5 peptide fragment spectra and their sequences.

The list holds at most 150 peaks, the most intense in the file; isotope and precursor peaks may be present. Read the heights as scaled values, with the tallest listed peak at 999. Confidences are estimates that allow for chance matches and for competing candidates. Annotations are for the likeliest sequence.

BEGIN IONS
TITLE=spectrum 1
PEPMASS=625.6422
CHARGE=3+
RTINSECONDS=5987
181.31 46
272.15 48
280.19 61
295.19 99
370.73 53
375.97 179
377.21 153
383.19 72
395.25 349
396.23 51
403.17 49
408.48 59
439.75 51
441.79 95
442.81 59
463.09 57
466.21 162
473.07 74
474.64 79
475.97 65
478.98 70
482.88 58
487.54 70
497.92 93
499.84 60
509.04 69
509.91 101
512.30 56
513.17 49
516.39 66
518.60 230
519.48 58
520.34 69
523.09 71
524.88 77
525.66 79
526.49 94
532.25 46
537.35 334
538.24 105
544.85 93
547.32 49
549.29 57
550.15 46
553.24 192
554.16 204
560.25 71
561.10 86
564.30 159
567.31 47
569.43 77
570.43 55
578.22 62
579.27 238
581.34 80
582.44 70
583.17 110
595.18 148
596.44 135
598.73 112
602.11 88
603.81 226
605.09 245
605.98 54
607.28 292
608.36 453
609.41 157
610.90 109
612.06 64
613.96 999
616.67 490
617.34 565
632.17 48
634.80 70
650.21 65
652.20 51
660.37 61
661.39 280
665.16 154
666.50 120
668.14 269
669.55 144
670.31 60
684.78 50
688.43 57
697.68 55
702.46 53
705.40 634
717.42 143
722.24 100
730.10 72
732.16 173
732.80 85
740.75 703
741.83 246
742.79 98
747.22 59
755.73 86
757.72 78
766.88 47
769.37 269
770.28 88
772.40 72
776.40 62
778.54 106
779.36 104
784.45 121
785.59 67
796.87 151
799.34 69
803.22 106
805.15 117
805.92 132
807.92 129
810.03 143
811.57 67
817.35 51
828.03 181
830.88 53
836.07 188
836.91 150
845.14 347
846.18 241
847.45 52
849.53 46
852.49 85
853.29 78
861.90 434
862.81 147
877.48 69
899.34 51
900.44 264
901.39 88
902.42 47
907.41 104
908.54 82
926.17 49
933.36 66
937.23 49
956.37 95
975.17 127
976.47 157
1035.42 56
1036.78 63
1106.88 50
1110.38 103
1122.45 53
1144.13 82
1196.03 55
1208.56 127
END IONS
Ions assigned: y3 (395.25); y4 (466.21); y5 (537.35); y7 (769.37); y8 (900.44); y12(2+) (688.43); y15(2+) (845.14); b13(2+) (705.40); b14(2+) (740.75); b16(2+) (861.90); b10-H2O(2+) (544.85); y3 13C (396.23); y5 13C (538.24); y7 13C (770.28); y8 13C (901.39)
Match: NATNVEQAFMTMAAEIK(+6.02)
Certainty: 0.99
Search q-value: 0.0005 | Protein: Ras-related protein Rab-1B (Rab1b, Q9D1G1)

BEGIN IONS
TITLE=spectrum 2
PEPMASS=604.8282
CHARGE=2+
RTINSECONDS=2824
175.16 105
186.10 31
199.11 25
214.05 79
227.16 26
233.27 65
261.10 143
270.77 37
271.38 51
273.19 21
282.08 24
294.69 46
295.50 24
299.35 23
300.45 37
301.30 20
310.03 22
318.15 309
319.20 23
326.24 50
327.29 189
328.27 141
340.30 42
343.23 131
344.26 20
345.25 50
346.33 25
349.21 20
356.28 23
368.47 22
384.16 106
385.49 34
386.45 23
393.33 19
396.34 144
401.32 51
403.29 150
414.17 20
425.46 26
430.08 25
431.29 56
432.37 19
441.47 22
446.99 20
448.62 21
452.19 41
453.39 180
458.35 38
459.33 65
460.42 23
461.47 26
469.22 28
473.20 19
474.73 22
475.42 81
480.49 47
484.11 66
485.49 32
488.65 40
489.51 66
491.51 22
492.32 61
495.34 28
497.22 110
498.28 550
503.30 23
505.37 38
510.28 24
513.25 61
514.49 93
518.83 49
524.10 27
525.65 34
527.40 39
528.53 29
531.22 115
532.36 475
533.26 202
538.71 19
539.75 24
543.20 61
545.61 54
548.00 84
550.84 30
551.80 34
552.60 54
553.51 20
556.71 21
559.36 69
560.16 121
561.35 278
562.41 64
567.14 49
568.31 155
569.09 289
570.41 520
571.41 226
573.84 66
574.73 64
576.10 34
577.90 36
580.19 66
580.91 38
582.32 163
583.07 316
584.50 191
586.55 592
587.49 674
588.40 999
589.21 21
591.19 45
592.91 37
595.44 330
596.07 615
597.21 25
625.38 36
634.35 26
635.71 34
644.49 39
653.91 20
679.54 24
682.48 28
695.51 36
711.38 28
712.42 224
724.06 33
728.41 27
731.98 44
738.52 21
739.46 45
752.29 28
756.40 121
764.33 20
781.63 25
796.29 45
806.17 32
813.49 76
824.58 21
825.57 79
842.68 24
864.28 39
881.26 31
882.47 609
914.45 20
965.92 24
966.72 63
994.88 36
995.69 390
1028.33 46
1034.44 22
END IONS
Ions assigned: y3 (396.34); y4 (453.39); y5 (584.50); y6 (712.42); y7 (825.57); y8 (882.47); y9 (995.69); y9(2+) (498.28); y10(2+) (548.00); b3 (327.29); b6 (625.38); b7 (756.40); b8 (813.49); b7-H2O (738.52); b7-NH3 (739.46); a3 (299.35); a4 (356.28); prec-H2O(2+) (596.07)
Match: NVIGLQMGTNR(+6.02)
Certainty: 0.99
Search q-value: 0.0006 | Protein: Transgelin-2 (Tagln2, Q9WVA4)

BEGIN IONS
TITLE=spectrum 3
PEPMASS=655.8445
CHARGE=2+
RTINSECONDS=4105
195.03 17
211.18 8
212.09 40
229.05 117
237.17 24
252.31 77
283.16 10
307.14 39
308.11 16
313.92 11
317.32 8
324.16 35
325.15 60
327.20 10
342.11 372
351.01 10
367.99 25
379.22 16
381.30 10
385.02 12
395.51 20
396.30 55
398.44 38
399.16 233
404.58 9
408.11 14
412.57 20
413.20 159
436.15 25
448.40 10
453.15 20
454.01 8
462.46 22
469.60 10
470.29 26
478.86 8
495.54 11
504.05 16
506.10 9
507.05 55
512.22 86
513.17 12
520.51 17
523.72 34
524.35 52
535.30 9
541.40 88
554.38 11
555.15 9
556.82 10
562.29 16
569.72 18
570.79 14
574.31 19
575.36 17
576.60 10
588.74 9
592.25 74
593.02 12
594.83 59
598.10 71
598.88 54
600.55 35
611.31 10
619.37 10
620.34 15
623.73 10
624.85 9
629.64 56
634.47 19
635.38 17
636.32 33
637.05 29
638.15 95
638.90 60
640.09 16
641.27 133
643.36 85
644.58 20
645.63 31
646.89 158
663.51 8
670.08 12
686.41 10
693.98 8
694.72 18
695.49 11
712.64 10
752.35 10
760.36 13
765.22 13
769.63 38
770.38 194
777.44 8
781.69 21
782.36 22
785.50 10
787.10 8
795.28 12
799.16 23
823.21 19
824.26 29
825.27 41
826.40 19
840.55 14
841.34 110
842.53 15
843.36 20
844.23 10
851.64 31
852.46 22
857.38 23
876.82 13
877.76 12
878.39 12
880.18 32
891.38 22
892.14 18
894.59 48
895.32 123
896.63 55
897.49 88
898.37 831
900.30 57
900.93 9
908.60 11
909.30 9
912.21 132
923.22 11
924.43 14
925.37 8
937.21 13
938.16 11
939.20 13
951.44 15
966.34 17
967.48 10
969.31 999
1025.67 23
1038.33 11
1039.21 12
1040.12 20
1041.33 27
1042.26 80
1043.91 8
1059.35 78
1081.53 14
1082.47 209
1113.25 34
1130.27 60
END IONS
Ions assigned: y3 (399.16); y4 (512.22); y5 (641.27); y6 (770.38); y7 (841.34); y8 (898.37); y9 (969.31); y10 (1082.47); b2 (229.05); b3 (342.11); b4 (413.20); b5 (470.29); b8 (799.16); b9 (912.21); b10 (1059.35); y7-NH3 (824.26); b2-NH3 (212.09); b3-H2O (324.16); b3-NH3 (325.15); b5-NH3 (453.15); b8-NH3 (782.36); b9-NH3 (895.32); b10-H2O (1041.33); b10-NH3 (1042.26); prec-H2O(2+) (646.89); b5-NH3 13C (454.01); y4 13C (513.17); y7 13C (842.53)
Match: NNLAGAEELFAR(+6.02)
Certainty: 0.99
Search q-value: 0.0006

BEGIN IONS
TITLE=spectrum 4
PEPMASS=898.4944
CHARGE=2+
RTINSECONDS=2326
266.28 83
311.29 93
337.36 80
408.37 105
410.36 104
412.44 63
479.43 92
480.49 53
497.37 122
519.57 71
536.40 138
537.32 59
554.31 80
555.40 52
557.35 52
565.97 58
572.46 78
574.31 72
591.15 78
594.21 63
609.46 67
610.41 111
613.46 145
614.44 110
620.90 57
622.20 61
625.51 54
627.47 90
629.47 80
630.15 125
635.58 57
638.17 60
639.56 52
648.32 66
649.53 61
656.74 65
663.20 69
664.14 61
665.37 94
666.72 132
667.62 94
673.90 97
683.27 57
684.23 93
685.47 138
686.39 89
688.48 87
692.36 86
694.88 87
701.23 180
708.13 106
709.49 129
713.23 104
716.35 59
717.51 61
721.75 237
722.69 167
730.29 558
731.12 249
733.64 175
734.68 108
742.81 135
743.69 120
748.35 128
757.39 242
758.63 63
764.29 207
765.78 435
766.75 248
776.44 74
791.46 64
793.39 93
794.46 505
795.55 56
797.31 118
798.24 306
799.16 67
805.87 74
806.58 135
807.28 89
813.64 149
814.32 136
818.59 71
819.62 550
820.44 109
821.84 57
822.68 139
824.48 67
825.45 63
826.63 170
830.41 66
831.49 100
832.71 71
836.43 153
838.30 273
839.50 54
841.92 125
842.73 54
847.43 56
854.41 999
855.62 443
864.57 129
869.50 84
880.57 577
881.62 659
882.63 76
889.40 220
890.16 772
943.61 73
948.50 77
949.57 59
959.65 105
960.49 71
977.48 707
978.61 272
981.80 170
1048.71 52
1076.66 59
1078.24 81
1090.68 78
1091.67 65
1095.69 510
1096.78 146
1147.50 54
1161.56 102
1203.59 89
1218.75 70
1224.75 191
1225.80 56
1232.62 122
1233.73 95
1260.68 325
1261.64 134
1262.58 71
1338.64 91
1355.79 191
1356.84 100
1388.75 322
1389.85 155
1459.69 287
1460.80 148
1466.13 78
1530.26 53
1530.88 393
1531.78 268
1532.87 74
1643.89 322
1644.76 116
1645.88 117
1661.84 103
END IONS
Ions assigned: y2 (266.28); y3 (337.36); y4 (408.37); y5 (536.40); y6 (635.58); y8 (819.62); y8(2+) (410.36); y9 (981.80); y10 (1095.69); y11 (1224.75); y12 (1355.79); y14(2+) (806.58); b6 (701.23); b8 (977.48); b10 (1161.56); b11 (1260.68); b12 (1388.75); b13 (1459.69); b14 (1530.88); b15 (1643.89); b5-H2O (554.31); b6-H2O (683.27); b6-NH3 (684.23); b7-H2O (797.31); prec-H2O(2+) (889.40); y5 13C (537.32); y8 13C (820.44); b8 13C (978.61); y10 13C (1096.78); y11 13C (1225.80); b11 13C (1261.64); y12 13C (1356.84); b12 13C (1389.85); b13 13C (1460.80); b14 13C (1531.78); b15 13C (1644.76)
Match: LAQQMENR(+6.02)PSVQAALK(+6.02)
Certainty: 0.99
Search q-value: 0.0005 | Protein: Chromatin target of PRMT1 protein (Chtop, Q9CY57)

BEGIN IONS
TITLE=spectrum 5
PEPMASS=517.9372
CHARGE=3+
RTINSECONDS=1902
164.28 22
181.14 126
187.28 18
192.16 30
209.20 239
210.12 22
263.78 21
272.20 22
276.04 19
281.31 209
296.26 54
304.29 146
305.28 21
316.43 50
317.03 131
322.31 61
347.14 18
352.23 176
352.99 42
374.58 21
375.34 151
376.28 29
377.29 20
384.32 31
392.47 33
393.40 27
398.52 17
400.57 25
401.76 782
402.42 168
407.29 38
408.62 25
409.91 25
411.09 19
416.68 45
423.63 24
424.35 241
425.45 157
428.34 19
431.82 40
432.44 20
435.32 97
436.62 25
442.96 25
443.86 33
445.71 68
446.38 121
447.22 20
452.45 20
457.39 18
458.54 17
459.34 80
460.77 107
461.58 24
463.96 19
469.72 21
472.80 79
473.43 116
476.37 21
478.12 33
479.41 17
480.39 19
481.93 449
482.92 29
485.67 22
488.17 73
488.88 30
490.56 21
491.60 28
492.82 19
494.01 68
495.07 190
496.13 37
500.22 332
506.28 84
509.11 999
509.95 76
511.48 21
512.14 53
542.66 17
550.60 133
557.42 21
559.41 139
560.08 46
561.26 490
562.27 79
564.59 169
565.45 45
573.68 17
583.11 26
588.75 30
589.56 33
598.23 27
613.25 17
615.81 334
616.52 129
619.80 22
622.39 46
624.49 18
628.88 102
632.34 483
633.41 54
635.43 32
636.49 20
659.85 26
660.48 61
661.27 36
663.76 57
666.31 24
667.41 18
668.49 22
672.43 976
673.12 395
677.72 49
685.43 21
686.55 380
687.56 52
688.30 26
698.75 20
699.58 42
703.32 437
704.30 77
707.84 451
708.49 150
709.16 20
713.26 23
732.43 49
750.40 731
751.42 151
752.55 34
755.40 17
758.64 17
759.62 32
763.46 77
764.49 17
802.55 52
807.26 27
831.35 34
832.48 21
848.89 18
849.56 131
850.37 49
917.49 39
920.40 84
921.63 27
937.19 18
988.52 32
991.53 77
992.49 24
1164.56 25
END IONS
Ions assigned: y1 (181.14); y2 (296.26); y3 (424.35); y4 (561.26); y4(2+) (281.31); y5 (632.34); y5(2+) (317.03); y6 (703.32); y6(2+) (352.23); y7 (802.55); y7(2+) (401.76); y8 (917.49); y8(2+) (459.34); y9 (988.52); y9(2+) (495.07); y10(2+) (559.41); y11(2+) (615.81); y12(2+) (672.43); y13(2+) (707.84); b2 (209.20); b3 (322.31); b4 (435.32); b6 (635.43); b7 (750.40); b8 (849.56); b9 (920.40); b9(2+) (460.77); b10 (991.53); b12(2+) (628.88); b13(2+) (686.55); b3-H2O (304.29); b11(2+) or b5 (564.59); y4 13C (562.27); y5 13C (633.41); y6 13C (704.30); b7 13C (751.42); b8 13C (850.37); b10 13C (992.49)
Match: HALLEADVAAHQDR(+6.02)
Certainty: 0.99
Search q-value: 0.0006 | Protein: Spectrin alpha chain, non-erythrocytic 1 (Sptan1, P16546)

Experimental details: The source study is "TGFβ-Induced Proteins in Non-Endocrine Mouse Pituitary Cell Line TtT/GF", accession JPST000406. Source organism: Mus musculus. The enzyme used for digestion was trypsin. What were the spectra measured on? LTQ Orbitrap. MS2 resolution: low (0.5 m/z tolerance).